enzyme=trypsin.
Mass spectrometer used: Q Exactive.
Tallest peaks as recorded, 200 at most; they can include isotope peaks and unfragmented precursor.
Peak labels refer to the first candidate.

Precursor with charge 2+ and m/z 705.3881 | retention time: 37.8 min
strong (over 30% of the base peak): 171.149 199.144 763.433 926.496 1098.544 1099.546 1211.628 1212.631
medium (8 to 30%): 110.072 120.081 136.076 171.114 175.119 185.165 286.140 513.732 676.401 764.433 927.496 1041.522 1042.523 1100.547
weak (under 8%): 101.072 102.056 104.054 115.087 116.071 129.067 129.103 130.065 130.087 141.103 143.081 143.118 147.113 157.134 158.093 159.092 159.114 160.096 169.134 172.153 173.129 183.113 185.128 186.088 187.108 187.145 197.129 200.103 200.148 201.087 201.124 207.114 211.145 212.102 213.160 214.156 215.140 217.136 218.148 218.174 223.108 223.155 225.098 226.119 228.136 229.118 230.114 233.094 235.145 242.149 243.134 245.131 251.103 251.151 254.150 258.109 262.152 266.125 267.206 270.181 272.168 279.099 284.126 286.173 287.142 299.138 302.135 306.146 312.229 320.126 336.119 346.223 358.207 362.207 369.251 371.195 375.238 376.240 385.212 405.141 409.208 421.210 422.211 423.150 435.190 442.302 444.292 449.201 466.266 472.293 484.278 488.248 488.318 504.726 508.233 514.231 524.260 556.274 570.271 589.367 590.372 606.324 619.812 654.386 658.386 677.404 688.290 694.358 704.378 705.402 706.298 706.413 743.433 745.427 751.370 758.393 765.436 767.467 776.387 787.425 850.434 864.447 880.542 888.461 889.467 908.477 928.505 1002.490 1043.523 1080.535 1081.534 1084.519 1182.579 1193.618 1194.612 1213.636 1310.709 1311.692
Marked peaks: 175.119 = y1+, 262.152 = y2+, 375.238 = y3+, 488.318 = y4+, 589.367 = y5+, 676.401 = y6+, 763.433 = y7+, 926.496 = y8+, 1041.522 = y9+, 1098.544 = y10+, 1211.628 = y11+, 606.324 = y11++, 1310.709 = y12+, 199.144 = b2+, 312.229 = b3+, 369.251 = b4+, 484.278 = b5+, 158.093 = y1-NH3+, 358.207 = y3-NH3+, 658.386 = y6-H2O+, 745.427 = y7-H2O+, 908.477 = y8-H2O+, 1080.535 = y10-H2O+, 1193.618 = y11-H2O+, 466.266 = b5-H2O+, 171.149 = a2+, 143.118 = int. IG-CO, 171.114 = int. IG, 173.129 = int. LS-CO, 183.113 = int. LS-H2O, 185.165 = int. VI-CO, 187.145 = int. TI-CO, 197.129 = int. TI-H2O, 201.124 = int. LS, 213.160 = int. VI, 215.140 = int. TI, 223.108 = int. YS-CO, 233.094 = int. YS-H2O, 251.103 = int. YS, 270.181 = int. VIG, 279.099 = int. DY, 286.140 = int. IGD, 336.119 = int. GDY, 385.212 = int. VIGD, 423.150 = int. GDYS, 449.201 = int. IGDY, 136.076 = Y immonium, 172.153 = a2+ M+1, 200.148 = b2+ M+1, 287.142 = int. IGD M+1, 376.240 = y3+ M+1, 590.372 = y5+ M+1, 677.404 = y6+ M+1, 764.433 = y7+ M+1, 765.436 = y7+ M+2, 927.496 = y8+ M+1, 928.505 = y8+ M+2, 1042.523 = y9+ M+1, 1043.523 = y9+ M+2, 1081.534 = y10-H2O+ M+1, 1099.546 = y10+ M+1, 1100.547 = y10+ M+2, 1194.612 = y11-H2O+ M+1, 1212.631 = y11+ M+1, 1213.636 = y11+ M+2
Sequences that fit: {"VVIGDYSSTILSR": "high"}
Modified residues: none
Chemical formula: C62H104N16O21
Mass error: +3.9 ppm
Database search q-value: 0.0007